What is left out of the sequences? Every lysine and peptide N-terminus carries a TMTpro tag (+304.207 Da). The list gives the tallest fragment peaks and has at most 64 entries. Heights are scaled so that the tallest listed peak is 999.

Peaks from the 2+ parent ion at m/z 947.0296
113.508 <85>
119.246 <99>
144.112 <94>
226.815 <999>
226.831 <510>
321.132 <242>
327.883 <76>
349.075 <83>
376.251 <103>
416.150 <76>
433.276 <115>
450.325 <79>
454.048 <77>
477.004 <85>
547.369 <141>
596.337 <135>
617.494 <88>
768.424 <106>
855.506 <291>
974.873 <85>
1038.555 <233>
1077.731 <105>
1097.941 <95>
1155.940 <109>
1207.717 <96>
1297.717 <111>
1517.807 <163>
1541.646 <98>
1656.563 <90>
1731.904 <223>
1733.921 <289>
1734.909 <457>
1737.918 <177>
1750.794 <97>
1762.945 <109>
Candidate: AGYTANGVPANISVVR
Estimated probability: 90%
PTMs: only the fixed ones
Molecular formula: C77[13C]7H138N22[15N]2O25
Monoisotopic mass: 1892.0441 Da
Error: +0.3 ppm
Matched intensity: 21%
Bond coverage: 5 of 15
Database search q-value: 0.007
Residues whose order the peaks leave open: T4-A5, N6-V8, P9-R16
Ions assigned: y8 (855.506), b8 (1038.555), y15 (1517.807), b3 (596.337), b2 (433.276), y13 (1297.717), b5 (768.424), b1 (376.251)

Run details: Proteolysis was carried out with trypsin. Data acquired on Orbitrap Fusion Lumos.